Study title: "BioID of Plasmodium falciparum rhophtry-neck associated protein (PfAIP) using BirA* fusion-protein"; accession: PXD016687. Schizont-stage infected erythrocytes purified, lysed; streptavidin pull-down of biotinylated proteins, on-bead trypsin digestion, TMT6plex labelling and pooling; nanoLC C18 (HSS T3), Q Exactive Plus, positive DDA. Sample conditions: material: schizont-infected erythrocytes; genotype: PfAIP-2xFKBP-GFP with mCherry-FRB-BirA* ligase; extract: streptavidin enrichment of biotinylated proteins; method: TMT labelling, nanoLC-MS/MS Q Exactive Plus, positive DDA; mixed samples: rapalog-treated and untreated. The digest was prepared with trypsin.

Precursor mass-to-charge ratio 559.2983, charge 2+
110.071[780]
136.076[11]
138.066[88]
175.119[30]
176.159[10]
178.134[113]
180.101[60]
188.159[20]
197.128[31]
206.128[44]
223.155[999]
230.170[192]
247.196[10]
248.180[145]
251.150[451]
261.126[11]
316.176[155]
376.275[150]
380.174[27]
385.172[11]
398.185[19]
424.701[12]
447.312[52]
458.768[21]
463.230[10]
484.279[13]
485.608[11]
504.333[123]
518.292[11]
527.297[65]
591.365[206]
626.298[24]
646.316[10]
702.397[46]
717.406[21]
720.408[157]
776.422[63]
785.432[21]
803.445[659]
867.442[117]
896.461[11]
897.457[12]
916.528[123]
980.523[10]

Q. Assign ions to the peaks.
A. 376.275 is y1, 447.312 is y2, 504.333 is y3, 591.365 is y4, 720.408 is y5, 867.442 is y6, 980.523 is y7, 251.150 is b2, 398.185 is b3, 702.397 is y5-H2O, 803.445 is y6-CH4SO, 916.528 is y7-CH4SO, 380.174 is b3-H2O, 463.230 is b4-CH4SO, 223.155 is a2, 527.297 is precursor-CH4SO^2+, 261.126 is int IM[+15.9949], 110.071 is Imm-H, 230.170 is whole tag

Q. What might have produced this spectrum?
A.
1) HIM[+15.9949]ESGAK[+229.1629] (99%)

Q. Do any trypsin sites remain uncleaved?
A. None.

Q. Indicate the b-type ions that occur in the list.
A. b2 and b3.